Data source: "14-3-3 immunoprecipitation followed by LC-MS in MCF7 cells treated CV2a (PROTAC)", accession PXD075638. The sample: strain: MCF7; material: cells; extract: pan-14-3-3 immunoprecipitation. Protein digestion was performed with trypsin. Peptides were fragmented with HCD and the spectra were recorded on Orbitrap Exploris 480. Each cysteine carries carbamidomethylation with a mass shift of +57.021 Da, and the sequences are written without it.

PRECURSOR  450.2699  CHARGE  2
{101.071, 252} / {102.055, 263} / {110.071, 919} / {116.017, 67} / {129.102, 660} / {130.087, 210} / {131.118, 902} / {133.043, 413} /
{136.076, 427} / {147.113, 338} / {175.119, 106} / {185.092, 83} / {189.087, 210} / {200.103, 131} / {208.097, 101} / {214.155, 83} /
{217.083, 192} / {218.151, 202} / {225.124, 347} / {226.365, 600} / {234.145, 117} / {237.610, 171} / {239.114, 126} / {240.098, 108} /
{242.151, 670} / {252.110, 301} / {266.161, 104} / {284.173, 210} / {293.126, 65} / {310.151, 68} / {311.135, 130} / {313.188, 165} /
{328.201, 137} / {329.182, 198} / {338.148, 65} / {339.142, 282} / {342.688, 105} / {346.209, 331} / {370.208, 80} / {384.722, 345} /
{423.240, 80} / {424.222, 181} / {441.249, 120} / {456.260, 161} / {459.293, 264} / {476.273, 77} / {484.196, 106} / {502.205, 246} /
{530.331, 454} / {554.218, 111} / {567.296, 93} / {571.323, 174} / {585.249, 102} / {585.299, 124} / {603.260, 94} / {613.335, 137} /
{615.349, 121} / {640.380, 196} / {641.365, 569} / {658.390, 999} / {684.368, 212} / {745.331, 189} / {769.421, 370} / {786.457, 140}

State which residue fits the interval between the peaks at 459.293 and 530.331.
The peaks are 71.038 apart, matching alanine (A) with residue mass 71.037.

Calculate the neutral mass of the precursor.
898.525 Da, calculated as (m/z − 1.00728) × 2.

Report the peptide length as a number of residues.
It has 8 residues.

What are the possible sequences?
{"LQQAIQAK": "near certain, 99%"}

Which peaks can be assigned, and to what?
immonium Q: 101.07
y1-H2O: 129.10
y1-NH3: 130.09
y1: 147.11
a2: 214.16
y2: 218.15
b2-NH3: 225.12
b2: 242.15
internal QAI: 313.19
y3-H2O: 328.20
y3-NH3: 329.18
y3: 346.21
b3: 370.21
b4-H2O: 423.24
b4-NH3: 424.22
b4: 441.25
y4: 459.29
y5: 530.33
y6-NH3: 641.37
y6: 658.39
y7-NH3: 769.42
y7: 786.46
Likely co-fragmented peptide: HNSYTCEATHK (3+), giving b2 252.11, y2 284.17, b3 339.14, y4 456.26, b4 502.21, y5 585.30, y6 745.33